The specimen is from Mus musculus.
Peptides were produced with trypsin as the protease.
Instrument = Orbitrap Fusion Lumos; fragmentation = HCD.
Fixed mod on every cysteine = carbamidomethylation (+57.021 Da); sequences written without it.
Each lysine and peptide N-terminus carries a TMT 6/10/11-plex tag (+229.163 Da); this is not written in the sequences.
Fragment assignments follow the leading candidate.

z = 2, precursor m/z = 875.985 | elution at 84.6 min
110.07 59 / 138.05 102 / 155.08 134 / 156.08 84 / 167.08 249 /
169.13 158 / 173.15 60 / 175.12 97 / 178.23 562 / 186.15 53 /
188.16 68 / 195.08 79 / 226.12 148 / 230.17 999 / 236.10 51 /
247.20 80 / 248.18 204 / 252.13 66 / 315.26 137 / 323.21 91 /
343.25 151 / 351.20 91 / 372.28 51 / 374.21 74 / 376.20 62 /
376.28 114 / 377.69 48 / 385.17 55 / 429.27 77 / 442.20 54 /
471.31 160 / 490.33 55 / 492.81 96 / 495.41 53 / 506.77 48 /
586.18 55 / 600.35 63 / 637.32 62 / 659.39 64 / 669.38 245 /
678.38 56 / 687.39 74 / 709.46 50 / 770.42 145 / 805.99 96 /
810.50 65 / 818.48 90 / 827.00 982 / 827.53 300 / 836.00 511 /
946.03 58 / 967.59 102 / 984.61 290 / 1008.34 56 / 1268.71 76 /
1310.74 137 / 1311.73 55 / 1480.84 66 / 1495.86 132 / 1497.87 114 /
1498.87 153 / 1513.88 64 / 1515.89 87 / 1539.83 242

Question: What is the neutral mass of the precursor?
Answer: Mass (neutral) 1749.955 Da, computed as (m/z − 1.00728) × 2.

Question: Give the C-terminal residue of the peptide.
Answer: Arginine, symbol R.

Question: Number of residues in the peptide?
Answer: It has 12 residues.

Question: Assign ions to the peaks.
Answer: 175.12 (y1), 374.21 (y4), 984.61 (y8), 492.81 (y8++), 343.25 (b1), 471.31 (b2), 600.35 (b3), 967.59 (y8-NH3), 1310.74 (y11-H3PO4), 669.38 (b4-H3PO4), 315.26 (a1), 827.00 (p-H3PO4++), 230.17 (cleaved tag)

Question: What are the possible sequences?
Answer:
1) IQES[Phospho]PGKVAAGR (very strong, 99%)

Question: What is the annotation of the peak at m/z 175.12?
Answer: The ion observed at m/z 175.12 is y1. It represents the last residue (R), charge 1+.

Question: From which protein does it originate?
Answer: DNA replication licensing factor MCM2 (Mcm2, P97310), residues 378 to 389.

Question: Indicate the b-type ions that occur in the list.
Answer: b1, b2 and b3.